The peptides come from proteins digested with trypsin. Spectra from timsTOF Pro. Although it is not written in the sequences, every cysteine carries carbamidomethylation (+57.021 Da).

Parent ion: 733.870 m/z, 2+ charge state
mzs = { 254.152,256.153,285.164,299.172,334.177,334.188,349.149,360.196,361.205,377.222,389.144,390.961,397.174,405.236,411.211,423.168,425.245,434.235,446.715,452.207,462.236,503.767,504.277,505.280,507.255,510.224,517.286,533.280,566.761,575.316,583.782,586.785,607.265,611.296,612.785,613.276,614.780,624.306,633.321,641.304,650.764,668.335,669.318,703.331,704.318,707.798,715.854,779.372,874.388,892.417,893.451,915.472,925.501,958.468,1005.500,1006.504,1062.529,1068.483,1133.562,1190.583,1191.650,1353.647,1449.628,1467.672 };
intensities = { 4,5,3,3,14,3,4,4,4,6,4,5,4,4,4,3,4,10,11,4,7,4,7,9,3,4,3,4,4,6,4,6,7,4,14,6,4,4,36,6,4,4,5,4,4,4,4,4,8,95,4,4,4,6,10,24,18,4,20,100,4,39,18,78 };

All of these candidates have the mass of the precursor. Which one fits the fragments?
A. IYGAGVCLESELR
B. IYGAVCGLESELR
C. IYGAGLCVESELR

Answer: C

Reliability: high, 99%
Annotated peaks:
  1190.58 y11
  892.42 y7
  1353.65 y12
  633.32 y5
  1133.56 y10
  1062.53 y9
  334.18 b3
  446.72 y7++
  1005.50 y8
  462.24 b5
  504.28 y4
  575.32 b6
  586.79 y11-H2O++
  349.15 internal YGAG
  299.17 internal GAGL